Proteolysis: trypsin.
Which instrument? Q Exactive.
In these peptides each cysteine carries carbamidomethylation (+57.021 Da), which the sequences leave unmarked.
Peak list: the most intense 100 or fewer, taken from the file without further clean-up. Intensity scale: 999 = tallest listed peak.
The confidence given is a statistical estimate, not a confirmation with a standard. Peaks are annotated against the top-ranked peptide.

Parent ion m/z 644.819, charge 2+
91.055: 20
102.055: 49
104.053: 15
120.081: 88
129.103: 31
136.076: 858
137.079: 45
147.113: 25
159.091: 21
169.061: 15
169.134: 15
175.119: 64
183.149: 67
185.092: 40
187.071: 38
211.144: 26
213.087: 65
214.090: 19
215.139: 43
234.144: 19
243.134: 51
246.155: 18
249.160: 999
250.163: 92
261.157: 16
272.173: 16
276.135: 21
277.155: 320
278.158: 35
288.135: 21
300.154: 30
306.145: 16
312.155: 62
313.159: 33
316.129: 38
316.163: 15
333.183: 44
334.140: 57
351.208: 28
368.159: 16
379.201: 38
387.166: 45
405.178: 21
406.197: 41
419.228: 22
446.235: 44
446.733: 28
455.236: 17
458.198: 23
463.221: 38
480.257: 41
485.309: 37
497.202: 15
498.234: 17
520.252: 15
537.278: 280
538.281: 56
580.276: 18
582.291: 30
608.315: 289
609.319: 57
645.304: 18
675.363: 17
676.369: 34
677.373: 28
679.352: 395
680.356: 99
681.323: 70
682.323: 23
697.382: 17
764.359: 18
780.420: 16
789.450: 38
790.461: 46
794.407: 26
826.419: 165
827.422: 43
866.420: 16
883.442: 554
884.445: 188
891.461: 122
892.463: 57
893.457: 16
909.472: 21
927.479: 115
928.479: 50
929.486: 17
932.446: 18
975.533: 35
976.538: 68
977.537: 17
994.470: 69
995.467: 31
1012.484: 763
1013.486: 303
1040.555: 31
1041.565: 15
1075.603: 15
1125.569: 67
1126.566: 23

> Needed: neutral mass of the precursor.
Result 1287.623 Da; calc: (m/z − 1.00728) × 2.

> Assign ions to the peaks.
175.12 is y1, 246.16 is y2, 480.26 is y4, 537.28 is y5, 608.32 is y6, 679.35 is y7, 826.42 is y8, 883.44 is y9, 1012.48 is y10, 1125.57 is y11, 277.16 is b2, 406.20 is b3, 463.22 is b4, 681.32 is b6, 316.16 is y3-17, 520.25 is y5-17, 866.42 is y9-17, 994.47 is y10-18, 498.23 is y10-17(2+), 249.16 is a2, 169.06 is internal-EG-18, 187.07 is internal-EG, 215.14 is internal-LE-28, 243.13 is internal-LE, 276.14 is internal-GFA, 288.14 is internal-FSA-18, 300.15 is internal-LEG, 306.15 is internal-FSA, 316.13 is internal-EGF-18, 334.14 is internal-EGF, 405.18 is internal-EGFA, 102.06 is immonium E, 120.08 is immonium F, 136.08 is immonium Y, 137.08 is immonium Y M+1, 250.16 is a2 M+1, 278.16 is b2 M+1, 538.28 is y5 M+1, 609.32 is y6 M+1, 680.36 is y7 M+1, 682.32 is b6 M+1, 827.42 is y8 M+1, 884.45 is y9 M+1, 995.47 is y10-18 M+1, 1013.49 is y10 M+1, 1126.57 is y11 M+1

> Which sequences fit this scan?
* YLEGFAAGFSAR (confidence 0.99)

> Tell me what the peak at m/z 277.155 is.
mz=277.155; ion=b2; description=the first 2 residues (YL), charge 1+

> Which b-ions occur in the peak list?
b2, b3, b4 and b6.